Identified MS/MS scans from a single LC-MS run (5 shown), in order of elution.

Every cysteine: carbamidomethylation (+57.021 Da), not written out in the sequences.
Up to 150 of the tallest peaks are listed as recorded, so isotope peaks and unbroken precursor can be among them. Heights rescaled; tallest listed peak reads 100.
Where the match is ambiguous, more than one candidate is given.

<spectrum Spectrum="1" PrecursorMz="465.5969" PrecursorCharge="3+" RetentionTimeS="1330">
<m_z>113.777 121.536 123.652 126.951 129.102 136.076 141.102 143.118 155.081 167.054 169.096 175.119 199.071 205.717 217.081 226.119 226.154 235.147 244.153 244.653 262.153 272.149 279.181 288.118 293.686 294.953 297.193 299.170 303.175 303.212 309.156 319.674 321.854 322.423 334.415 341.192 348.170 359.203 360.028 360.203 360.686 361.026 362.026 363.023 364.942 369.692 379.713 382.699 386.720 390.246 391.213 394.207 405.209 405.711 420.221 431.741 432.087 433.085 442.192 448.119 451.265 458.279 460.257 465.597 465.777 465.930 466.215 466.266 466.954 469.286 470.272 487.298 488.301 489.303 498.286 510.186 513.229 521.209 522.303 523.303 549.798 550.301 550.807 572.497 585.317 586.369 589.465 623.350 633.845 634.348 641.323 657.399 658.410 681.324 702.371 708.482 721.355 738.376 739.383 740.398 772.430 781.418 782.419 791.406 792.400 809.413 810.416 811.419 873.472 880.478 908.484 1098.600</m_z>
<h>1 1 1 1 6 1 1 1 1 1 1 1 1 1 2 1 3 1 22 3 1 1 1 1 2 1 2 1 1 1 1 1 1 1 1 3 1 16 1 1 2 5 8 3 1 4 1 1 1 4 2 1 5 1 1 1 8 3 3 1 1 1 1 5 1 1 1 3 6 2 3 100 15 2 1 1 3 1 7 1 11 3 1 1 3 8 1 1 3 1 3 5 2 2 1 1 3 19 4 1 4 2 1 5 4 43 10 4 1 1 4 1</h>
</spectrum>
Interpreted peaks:
y2 +RK	303.212
y3 +S	390.246
y4 +P	487.298
y4++	244.153
y5 +V	586.369
y5++	293.686
y6 +A	657.399
y7 +D	772.430
y7++	386.720
y8 +T	873.472
y11 +PGA	1098.600
y11++	549.798
y12++ +A	585.317
y13++ +P	633.845
b2 +KP	226.154
b3 +A	297.193
b5 +PG	451.265
b6 +A	522.303
b7 +T	623.350
b8 +D	738.376
b8++	369.692
b9 +A	809.413
b9++	405.209
b10 +V	908.484
y1-H2O	129.102
y4-H2O	469.286
y4-NH3	470.272
y4-H2O++	235.147
b3-H2O	279.181
b7-H2O++	303.175
b8-NH3	721.355
b8-H2O++	360.686
b9-H2O	791.406
a9	781.418
parent+++	465.597
int. PA-CO	141.102
int. PG	155.081
int. PA	169.096
int. TD-H2O	199.071
int. TD	217.081
int. APG	226.119
int. ATD	288.118
int. PSR	341.192
int. PAPGA	394.207
int. PGATD	442.192
int. PGATDA	513.229
y4++ isotope	244.653
b9++ isotope	405.711
parent+++ isotope	465.930
y4 isotope	488.301
y4 2nd isotope	489.303
b6 isotope	523.303
y11++ isotope	550.301
y11++ 2nd isotope	550.807
y13++ isotope	634.348
b8 isotope	739.383
a9 isotope	782.419
b9 isotope	810.416
b9 2nd isotope	811.419
Peptide candidates:
#1 KPAPGATDAVPSRK 0.99
Chemical formula: C60H103N19O19
Organism: Homo sapiens
Stretches of unproven order: P4-G5, R13-K14

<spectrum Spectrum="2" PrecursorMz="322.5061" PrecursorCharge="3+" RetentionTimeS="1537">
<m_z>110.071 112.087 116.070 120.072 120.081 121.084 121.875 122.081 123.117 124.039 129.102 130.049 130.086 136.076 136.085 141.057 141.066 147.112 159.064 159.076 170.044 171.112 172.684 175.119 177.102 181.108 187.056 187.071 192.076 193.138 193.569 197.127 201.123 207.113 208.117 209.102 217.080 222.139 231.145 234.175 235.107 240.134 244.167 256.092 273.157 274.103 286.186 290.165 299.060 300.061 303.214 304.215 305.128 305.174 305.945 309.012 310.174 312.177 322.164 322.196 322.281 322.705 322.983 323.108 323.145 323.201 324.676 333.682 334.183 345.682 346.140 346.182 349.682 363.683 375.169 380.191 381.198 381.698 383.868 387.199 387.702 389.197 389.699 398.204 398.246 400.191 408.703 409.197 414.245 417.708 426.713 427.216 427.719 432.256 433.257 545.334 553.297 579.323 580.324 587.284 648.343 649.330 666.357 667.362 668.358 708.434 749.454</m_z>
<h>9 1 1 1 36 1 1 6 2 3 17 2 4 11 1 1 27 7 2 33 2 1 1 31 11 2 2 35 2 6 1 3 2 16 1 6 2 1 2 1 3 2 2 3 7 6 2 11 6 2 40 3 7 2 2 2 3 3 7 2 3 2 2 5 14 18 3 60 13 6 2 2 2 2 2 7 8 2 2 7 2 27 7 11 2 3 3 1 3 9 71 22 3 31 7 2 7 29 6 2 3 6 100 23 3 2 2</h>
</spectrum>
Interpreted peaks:
y1 +R	175.119
y2 +K	303.214
y3 +E	432.256
y4 +F	579.323
y4++	290.165
y5 +S	666.357
y5++	333.682
y6++ +E	398.204
y7++ +G	426.713
b2 +LG	171.112
y2-NH3	286.186
y3-H2O	414.245
y5-H2O	648.343
y5-NH3	649.330
y5-H2O++	324.676
y6-H2O++	389.197
y7-H2O++	417.708
int. GE-CO	159.076
int. GE	187.071
int. SF-CO	207.113
int. ES	217.080
int. SF	235.107
int. GES-H2O	256.092
int. GES	274.103
R-NH3 immonium	112.087
F immonium	120.081
F immonium isotope	121.084
int. SF-CO isotope	208.117
y2 isotope	304.215
y5++ isotope	334.183
y6-H2O++ isotope	389.699
y7++ isotope	427.216
y7++ 2nd isotope	427.719
y3 isotope	433.257
y4 isotope	580.324
y5 isotope	667.362
Peptide candidates:
#1 LGESFEKR 0.99
Chemical formula: C42H68N12O14
Organism: Homo sapiens
Stretches of unproven order: none

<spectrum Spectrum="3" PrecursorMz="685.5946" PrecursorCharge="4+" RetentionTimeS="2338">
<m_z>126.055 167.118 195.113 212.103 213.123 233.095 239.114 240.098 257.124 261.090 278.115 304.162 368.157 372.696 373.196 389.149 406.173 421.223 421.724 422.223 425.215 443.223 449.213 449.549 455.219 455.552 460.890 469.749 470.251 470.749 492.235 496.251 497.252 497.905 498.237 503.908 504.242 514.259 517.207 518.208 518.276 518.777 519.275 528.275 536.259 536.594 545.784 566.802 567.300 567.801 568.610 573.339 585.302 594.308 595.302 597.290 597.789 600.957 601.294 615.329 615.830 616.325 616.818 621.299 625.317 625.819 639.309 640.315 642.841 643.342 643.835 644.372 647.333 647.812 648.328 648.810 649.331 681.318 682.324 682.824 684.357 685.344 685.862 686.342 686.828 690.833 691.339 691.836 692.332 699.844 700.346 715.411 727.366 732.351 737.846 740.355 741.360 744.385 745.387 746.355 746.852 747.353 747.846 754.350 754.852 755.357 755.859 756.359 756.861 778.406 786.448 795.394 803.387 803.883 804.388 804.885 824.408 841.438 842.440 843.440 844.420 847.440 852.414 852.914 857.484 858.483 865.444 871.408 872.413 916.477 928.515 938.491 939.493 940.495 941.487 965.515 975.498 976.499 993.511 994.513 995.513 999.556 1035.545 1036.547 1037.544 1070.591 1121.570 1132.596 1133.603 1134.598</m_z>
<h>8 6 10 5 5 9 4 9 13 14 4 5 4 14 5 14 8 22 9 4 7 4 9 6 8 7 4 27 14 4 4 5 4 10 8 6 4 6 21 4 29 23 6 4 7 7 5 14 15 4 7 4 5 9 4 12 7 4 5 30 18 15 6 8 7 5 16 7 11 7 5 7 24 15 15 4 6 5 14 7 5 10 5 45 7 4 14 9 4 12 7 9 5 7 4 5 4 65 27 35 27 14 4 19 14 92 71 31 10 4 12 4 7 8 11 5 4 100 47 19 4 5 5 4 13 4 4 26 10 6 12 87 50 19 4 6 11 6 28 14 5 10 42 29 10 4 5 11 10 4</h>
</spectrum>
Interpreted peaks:
y5	647.333
y6 +P	744.385
y6++	372.696
y7 +P	841.438
y7++	421.223
y8 +P	938.491
y8++	469.749
y9 +P	1035.545
y9++	518.276
y10 +P	1132.596
y10++	566.802
y11++ +P	615.329
b2 +ME	261.090
b3 +Q	389.149
b4 +Q	517.207
b7 +PTR	871.408
b10++ +PPQ	597.290
b11++ +T	647.812
b13++ +SQ	755.357
b14++ +P	803.883
b15++ +P	852.414
y6-NH3	727.366
y7-NH3	824.408
b12-H2O++	682.324
b13-H2O++	746.355
a2	233.095
parent++++	685.344
int. PP-CO	167.118
int. PP	195.113
int. QQ	257.124
int. PPQTSQ	639.309
y6++ isotope	373.196
y7++ isotope	421.724
y7++ 2nd isotope	422.223
y8++ isotope	470.251
y8++ 2nd isotope	470.749
b4 isotope	518.208
y9++ isotope	518.777
y9++ 2nd isotope	519.275
y10++ isotope	567.300
y10++ 2nd isotope	567.801
b10++ isotope	597.789
y11++ isotope	615.830
int. PPQTSQ isotope	640.315
b12-H2O++ isotope	682.824
y6 isotope	745.387
b13-H2O++ isotope	746.852
b13-H2O++ 2nd isotope	747.353
b13++ isotope	755.859
b13++ 2nd isotope	756.359
b13++ 3rd isotope	756.861
b14++ isotope	804.388
b14++ 2nd isotope	804.885
y7 isotope	842.440
y7 2nd isotope	843.440
b15++ isotope	852.914
b7 isotope	872.413
y8 isotope	939.493
y8 2nd isotope	940.495
y9 isotope	1036.547
y9 2nd isotope	1037.544
y10 isotope	1133.603
y10 2nd isotope	1134.598
Peptide candidates:
#1 MEQQPTRPPQTSQPPPPPPPMPFR selected as M+1 0.90
Chemical formula: C122H188N34O34S2
Organism: Homo sapiens
Stretches of unproven order: M1-E2, P5-R7, P8-Q10, S12-Q13, P20-R24

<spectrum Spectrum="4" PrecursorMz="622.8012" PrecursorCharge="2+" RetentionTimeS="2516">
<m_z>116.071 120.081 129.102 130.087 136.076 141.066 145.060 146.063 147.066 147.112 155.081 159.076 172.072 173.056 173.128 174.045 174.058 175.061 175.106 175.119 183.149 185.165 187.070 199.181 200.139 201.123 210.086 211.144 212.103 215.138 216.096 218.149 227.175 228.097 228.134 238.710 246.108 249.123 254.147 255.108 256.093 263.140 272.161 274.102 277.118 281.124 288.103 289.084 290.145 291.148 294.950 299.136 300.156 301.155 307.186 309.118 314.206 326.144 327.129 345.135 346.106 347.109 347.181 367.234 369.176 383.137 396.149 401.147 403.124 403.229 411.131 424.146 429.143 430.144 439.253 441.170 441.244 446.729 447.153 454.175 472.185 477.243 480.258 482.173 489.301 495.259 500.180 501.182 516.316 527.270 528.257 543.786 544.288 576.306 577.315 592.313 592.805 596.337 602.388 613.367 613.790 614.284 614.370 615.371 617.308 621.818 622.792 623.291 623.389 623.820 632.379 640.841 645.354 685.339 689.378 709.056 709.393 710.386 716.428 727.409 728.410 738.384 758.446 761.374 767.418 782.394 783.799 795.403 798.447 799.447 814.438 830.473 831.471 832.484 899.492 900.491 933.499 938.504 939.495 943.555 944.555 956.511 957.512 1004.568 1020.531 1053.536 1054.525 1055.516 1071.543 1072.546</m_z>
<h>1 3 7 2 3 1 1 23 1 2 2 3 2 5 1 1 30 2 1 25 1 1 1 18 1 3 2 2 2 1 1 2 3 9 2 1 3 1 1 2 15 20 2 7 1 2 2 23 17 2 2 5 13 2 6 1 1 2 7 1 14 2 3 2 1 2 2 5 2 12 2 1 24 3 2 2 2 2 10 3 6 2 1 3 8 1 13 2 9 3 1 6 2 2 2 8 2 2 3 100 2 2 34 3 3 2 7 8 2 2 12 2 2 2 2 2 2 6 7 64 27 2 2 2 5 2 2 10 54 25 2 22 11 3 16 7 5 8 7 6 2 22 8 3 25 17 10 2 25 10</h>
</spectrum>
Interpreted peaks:
y1 +R	175.119
y2 +D	290.145
y3 +L	403.229
y4 +L	516.316
y5 +P	613.367
y5++	307.186
y6 +N	727.409
y7 +A	798.447
y8 +T	899.492
y9 +G	956.511
y5-NH3	596.337
y6-H2O	709.393
y6-NH3	710.386
y8-H2O++	441.244
y9-H2O	938.504
y9-NH3	939.495
y10-NH3	1053.536
y10-NH3++	527.270
int. GT-H2O	141.066
int. GT	159.076
int. NG	172.072
int. PL-CO	183.149
int. LL-CO	199.181
int. PL	211.144
int. NP	212.103
int. LL	227.175
int. PLLD	439.253
y2 isotope	291.148
y5 isotope	614.370
y5 2nd isotope	615.371
y6 isotope	728.410
y7 isotope	799.447
y8 isotope	900.491
y9 isotope	957.512
Peptide candidates:
#1 [+43.0058]-MNGTANPLLDR 0.90
Chemical formula: C50H85N17O18S
Organism: Homo sapiens
Stretches of unproven order: M1-N2

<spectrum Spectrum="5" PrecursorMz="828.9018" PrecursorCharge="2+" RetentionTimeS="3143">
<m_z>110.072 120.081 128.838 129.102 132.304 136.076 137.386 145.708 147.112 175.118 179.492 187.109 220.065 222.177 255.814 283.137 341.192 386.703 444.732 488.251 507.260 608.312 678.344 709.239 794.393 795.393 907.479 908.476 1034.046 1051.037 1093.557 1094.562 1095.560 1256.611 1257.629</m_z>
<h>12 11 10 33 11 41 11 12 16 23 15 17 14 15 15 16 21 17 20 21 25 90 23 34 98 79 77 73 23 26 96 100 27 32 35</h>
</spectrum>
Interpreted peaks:
y1 +R	175.118
y4 +FQG	507.260
y5 +T	608.312
y6 +W	794.393
y7 +L	907.479
y8 +W	1093.557
y9 +Y	1256.611
a2	187.109
F immonium	120.081
Y immonium	136.076
y6 isotope	795.393
y7 isotope	908.476
y8 isotope	1094.562
y8 2nd isotope	1095.560
Peptide candidates:
#1 VDNAYWLWTFQGR selected as M+1 0.90
Chemical formula: C79H106N20O20
Organism: Homo sapiens
Stretches of unproven order: V1-A4, F10-G12

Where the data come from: Species sampled: Homo sapiens. Digestion: trypsin. The technique used to fragment the peptides was HCD.